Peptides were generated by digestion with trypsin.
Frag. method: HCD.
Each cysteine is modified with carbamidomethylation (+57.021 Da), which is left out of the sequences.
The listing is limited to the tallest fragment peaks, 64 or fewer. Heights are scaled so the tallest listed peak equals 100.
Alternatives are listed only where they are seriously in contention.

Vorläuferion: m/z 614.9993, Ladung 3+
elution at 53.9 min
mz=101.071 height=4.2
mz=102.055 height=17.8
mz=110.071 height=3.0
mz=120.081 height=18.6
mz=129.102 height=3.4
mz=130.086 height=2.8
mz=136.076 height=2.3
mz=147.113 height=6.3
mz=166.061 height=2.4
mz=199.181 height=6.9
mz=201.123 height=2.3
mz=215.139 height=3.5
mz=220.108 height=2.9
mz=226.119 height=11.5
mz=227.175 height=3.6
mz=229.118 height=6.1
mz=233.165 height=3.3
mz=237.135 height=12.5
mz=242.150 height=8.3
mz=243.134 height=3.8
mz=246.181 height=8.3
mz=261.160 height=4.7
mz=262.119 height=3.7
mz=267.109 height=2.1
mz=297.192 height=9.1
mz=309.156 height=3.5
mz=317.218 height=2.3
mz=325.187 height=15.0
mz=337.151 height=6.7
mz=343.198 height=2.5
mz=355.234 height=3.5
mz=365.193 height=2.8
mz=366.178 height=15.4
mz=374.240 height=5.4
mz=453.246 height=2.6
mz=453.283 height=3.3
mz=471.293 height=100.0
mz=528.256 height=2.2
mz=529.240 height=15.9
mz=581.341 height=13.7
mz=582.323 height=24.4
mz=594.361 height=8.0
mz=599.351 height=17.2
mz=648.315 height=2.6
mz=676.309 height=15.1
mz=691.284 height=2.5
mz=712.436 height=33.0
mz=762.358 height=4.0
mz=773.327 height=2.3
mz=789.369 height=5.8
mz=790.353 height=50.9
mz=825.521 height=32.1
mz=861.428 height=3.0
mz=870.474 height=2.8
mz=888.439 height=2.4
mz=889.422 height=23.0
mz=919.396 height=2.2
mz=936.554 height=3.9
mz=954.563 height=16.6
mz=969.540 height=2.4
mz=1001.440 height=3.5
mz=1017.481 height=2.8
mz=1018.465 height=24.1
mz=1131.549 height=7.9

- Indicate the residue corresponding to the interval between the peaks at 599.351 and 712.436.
  With a residue mass of 113.084, leucine or isoleucine (L/I) matches the gap of 113.085.

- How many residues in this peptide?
  The peptide has 16 residues.

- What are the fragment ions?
  * 147.113 = y1+ +K
* 246.181 = y2+ +V
* 317.218 = y3+ +A
* 374.240 = y4+ +G
* 471.293 = y5+ +P
* 599.351 = y6+ +Q
* 712.436 = y7+ +I
* 825.521 = y8+ +L
* 954.563 = y9+ +E
* 237.135 = b2+ +VH
* 366.178 = b3+ +Q(+0.98)
* 529.240 = b4+ +Y
* 676.309 = b5+ +F
* 790.353 = b6+ +N
* 889.422 = b7+ +V
* 1018.465 = b8+ +E
* 1131.549 = b9+ +L
* 129.102 = y1-H2O+
* 130.086 = y1-NH3+
* 582.323 = y6-NH3+
* 936.554 = y9-H2O+
* 773.327 = b6-NH3+
* 1001.440 = b8-NH3+
* 648.315 = a5+
* 762.358 = a6+
* 861.428 = a7+
* 199.181 = int LI-CO
* 201.123 = int VE-CO
* 215.139 = int EL-CO
* 226.119 = int QP
* 227.175 = int LI
* 229.118 = int VE
* 242.150 = int IQ
* 243.134 = int EL
* 262.119 = int FN
* 267.109 = int HQ(+0.98)
* 325.187 = int PGAV
* 355.234 = int LIQ
* 101.071 = immonium Q
* 102.055 = immonium E
* 110.071 = immonium H
* 120.081 = immonium F
* 136.076 = immonium Y

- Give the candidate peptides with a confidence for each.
  VHQ(+0.98)YFNVELIQPGAVK
Probability: 0.95

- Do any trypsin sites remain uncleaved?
  None were missed.